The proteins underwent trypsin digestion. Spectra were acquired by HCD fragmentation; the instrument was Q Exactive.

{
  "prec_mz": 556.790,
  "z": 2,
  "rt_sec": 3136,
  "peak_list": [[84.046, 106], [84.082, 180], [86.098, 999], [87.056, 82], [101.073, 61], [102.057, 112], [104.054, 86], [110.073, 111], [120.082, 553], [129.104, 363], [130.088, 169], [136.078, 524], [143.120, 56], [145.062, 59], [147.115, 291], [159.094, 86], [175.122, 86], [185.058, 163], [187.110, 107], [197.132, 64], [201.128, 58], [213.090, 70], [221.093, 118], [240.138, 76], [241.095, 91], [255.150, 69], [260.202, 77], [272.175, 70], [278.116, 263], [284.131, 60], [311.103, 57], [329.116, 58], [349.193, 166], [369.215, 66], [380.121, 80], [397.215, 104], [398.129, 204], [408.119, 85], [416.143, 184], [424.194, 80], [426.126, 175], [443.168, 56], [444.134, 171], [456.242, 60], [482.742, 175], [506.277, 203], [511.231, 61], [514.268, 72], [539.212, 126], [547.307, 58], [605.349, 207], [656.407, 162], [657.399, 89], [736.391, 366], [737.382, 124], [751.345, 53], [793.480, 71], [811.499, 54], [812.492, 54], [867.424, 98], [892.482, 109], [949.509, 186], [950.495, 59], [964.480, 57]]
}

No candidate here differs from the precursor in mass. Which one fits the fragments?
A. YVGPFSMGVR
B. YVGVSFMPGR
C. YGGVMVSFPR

C = YGGVMVSFPR.

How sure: high, 99%
Marked peaks:
120.082,imm F
136.078,imm Y
736.391,y6
278.116,b3
605.349,y5
506.277,y4
949.509,y9
221.093,b2
892.482,y8
104.054,imm M
175.122,y1
272.175,y2
255.150,y2-NH3